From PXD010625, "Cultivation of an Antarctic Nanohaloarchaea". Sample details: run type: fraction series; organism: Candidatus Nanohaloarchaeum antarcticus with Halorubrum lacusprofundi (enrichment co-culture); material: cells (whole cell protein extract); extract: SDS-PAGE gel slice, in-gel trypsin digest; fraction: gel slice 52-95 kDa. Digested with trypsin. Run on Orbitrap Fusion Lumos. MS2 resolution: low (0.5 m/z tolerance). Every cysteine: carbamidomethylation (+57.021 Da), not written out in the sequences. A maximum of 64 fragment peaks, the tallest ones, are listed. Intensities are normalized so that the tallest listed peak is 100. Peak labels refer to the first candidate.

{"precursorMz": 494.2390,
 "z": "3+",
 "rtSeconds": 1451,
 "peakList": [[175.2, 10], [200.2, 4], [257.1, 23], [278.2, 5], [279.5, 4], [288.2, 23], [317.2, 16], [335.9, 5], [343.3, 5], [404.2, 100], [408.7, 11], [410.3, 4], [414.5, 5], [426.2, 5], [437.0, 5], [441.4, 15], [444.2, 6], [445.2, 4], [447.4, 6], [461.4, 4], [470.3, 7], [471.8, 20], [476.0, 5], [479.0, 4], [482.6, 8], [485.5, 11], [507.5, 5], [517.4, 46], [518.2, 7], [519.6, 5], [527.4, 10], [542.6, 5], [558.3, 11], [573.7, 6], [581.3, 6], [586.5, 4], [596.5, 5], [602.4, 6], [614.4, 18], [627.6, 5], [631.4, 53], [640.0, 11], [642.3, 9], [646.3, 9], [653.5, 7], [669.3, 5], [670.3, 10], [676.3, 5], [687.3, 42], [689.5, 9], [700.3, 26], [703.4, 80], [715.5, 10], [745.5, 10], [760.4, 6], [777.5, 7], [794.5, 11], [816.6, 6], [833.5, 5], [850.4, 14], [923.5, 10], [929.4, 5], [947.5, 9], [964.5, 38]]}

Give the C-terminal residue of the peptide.
Arginine [R].

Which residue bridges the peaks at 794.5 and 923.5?
Here the gap is 129.0, a match for glutamate (E) with its residue mass of 129.0.

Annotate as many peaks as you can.
175.2 y1 | 317.2 y3 | 404.2 y4 | 517.4 y5 | 518.2 y5 isotope | 558.3 b5 | 631.4 y6 | 669.3 b6-18 | 670.3 b6-17 | 687.3 b6 | 794.5 y7 | 850.4 b7 | 923.5 y8 | 964.5 b8

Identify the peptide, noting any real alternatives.
DKDAQEYNISAAR - 99%

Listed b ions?
b5, b6, b7 and b8.

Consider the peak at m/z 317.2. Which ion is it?
The ion at m/z 317.2 is y3, corresponding to the last 3 residues (AAR), charge 1+.

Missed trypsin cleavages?
Yes, 1; the enzyme did not cut after K2.

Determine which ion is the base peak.
m/z 404.2 is assigned as y4, that is, the last 4 residues (SAAR), charge 1+.